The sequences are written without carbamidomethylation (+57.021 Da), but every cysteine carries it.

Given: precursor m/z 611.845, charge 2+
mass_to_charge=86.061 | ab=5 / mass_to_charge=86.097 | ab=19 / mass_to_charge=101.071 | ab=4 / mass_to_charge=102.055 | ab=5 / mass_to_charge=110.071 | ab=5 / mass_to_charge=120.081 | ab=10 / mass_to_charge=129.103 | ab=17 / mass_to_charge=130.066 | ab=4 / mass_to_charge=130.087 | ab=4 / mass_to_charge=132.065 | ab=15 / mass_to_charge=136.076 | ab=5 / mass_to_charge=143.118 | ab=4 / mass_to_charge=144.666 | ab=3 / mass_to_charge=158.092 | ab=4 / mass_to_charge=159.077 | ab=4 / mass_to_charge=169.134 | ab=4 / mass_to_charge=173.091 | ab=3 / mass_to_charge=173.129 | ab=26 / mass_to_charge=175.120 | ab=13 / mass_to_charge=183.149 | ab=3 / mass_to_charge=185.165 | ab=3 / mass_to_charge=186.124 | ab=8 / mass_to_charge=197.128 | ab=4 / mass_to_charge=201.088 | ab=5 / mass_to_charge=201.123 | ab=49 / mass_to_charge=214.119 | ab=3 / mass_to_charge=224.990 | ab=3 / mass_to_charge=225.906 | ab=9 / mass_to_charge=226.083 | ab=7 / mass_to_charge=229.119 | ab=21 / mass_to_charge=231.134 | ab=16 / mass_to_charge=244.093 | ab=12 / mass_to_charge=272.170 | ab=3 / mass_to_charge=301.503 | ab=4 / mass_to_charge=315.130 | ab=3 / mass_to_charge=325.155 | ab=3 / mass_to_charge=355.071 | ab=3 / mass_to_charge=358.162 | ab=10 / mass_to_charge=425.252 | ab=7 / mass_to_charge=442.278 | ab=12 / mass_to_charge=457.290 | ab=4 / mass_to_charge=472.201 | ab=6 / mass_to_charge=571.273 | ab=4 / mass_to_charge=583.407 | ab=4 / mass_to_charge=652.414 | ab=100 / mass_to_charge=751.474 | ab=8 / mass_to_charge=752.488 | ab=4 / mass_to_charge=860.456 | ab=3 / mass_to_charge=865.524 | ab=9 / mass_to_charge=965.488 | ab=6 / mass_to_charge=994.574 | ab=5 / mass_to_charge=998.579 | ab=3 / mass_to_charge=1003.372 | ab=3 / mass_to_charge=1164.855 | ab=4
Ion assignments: 175.120 y(1) +R, 442.278 y(4) +PVA, 652.414 y(6) +PL, 865.524 y(8) +NV, 994.574 y(9) +E, 229.119 b(2) +DL, 358.162 b(3) +E, 472.201 b(4) +N, 571.273 b(5) +V, 158.092 y(1)-NH3, 425.252 y(4)-NH3, 860.456 b(8)-H2O, 201.123 a(2), 169.134 int. VP-CO, 186.124 int. NV-CO, 197.128 int. VP, 214.119 int. NV, 226.083 int. EN-H2O, 244.093 int. EN, 86.097 immonium L/I, 102.055 immonium E
Best hit: DLENVPLPVAR
Confidence: confident, 99%
Chemical formula: C54H91N15O17; Monoisotopic mass: 1221.6717 Da; Explained intensity: 60%; Bond coverage: 6 of 10; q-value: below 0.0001; Protein match: Mannose-1-phosphate guanyltransferase (OGH68_05600, A0ABY6IHB4); Protein positions: 188-198; Residues the ladder does not order: D1-L2, P6-L7, P8-A10

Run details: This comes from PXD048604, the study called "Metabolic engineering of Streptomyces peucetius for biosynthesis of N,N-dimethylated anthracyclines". The sample was prepared from Streptomyces peucetius subsp. caesius. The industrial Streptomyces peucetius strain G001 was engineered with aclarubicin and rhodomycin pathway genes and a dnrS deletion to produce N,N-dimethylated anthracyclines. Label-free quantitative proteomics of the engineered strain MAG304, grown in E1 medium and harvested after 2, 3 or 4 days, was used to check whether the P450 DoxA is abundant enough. Cleaved with trypsin. Instrument: Q Exactive HF, HCD.